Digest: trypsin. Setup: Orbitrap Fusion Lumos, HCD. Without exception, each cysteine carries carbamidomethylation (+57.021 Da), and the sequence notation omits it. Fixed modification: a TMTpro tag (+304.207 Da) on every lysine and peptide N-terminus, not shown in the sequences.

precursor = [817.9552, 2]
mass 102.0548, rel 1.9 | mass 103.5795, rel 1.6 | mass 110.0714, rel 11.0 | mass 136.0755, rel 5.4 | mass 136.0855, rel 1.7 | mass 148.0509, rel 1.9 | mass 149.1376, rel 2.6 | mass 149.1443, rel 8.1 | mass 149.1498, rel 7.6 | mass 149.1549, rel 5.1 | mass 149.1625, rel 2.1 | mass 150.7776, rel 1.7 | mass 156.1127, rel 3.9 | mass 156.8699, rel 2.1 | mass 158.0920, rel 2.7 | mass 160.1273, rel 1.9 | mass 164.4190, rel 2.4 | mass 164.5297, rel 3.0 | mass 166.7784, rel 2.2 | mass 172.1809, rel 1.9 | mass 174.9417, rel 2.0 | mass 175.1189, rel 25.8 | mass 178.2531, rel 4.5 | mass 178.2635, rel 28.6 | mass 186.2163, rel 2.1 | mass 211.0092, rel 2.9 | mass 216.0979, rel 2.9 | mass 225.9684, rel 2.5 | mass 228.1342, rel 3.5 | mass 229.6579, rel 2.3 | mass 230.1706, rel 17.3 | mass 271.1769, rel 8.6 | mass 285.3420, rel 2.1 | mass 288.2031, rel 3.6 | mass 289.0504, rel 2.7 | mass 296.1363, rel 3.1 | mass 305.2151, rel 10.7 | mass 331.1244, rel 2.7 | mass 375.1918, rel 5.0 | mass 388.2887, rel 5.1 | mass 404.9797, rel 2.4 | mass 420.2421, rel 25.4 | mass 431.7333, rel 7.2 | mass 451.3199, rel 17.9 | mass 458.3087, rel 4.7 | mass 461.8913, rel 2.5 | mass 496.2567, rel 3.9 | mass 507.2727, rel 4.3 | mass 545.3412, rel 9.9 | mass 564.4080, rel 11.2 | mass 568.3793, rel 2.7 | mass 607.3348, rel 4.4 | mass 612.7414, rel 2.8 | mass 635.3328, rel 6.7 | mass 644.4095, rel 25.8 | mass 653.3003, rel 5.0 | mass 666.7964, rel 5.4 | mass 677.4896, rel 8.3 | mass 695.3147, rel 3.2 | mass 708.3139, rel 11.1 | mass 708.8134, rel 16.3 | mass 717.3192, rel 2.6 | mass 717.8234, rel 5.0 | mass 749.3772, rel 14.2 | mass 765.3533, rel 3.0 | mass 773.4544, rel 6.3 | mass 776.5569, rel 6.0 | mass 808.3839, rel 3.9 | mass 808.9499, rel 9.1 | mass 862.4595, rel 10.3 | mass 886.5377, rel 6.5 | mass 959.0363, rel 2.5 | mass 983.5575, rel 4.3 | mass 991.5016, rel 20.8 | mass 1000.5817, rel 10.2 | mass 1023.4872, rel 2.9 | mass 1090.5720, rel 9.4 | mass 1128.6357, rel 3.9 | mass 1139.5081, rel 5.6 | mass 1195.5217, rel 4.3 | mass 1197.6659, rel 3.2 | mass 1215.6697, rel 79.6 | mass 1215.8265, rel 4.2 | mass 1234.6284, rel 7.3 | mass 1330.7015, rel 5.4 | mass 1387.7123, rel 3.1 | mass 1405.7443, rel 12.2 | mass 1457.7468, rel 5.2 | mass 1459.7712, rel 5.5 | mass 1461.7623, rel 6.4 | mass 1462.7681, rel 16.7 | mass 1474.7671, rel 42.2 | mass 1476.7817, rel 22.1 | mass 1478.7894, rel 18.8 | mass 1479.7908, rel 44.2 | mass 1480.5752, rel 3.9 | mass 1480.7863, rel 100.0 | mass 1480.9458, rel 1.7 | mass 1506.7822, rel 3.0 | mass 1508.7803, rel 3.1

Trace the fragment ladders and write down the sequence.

Precursor record: m/z 817.9552 | charge 2+ | neutral mass 1633.896 Da.

y series from the C-terminal end, starting value H2O + H+ (19.018):
y1 175.1189: +156.1011 = R
y2 288.2031: +113.0842 = L/I
y4 458.3087: +170.1056 = possibly A + V, or G + L/I
y5 545.3412: +87.0325 = S
y6 644.4095: +99.0683 = V
y7 773.4544: +129.0449 = E
y8 886.5377: +113.0833 = L/I
y9 1000.5817: +114.0440 = N
y10 1128.6357: +128.0540 = Q
y11 1215.6697: +87.0340 = S
Taking the last y ion from MH+ leaves 419.23 = D with the terminal +304.21

b series (read from the N-terminus; start 1.007, a proton):
b1 420.2421: +419.2348 = D with the terminal +304.21
b2 507.2727: +87.0306 = S
b3 635.3328: +128.0601 = Q
b4 749.3772: +114.0444 = N
b5 862.4595: +113.0823 = L/I
b6 991.5016: +129.0421 = E
b7 1090.5720: +99.0704 = V
b9 1234.6284: +144.0564 = possibly G + S
Subtract the last b ion from the whole peptide (MH+, less water): 382.26 = residues left unassigned

Joining the ladders at b 1234.6284 and y 458.3087: 57.03 = G
Joining the ladders at b 1234.6284 and y 288.2031: 113.08 = L/I

Result: DSQNLEVSGLLR, 1633.896 Da (calculated). The mass differences alone cannot distinguish L from I.

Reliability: very high, 99%
Peaks accounted for:
imm E 102.0548
y1-NH3+ 158.0920
y1+ 175.1189
y2-NH3+ 271.1769
y2+ 288.2031
tag ion 305.2151
b1+ 420.2421
y4+ 458.3087
b2+ 507.2727
y5+ 545.3412
a3+ 607.3348
b3+ 635.3328
y6+ 644.4095
b4+ 749.3772
y7+ 773.4544
precursor-H2O++ 808.9499
b5+ 862.4595
y8+ 886.5377
y9-NH3+ 983.5575
b6+ 991.5016
y9+ 1000.5817
b7+ 1090.5720
y10+ 1128.6357
y11-H2O+ 1197.6659
y11+ 1215.6697
b9+ 1234.6284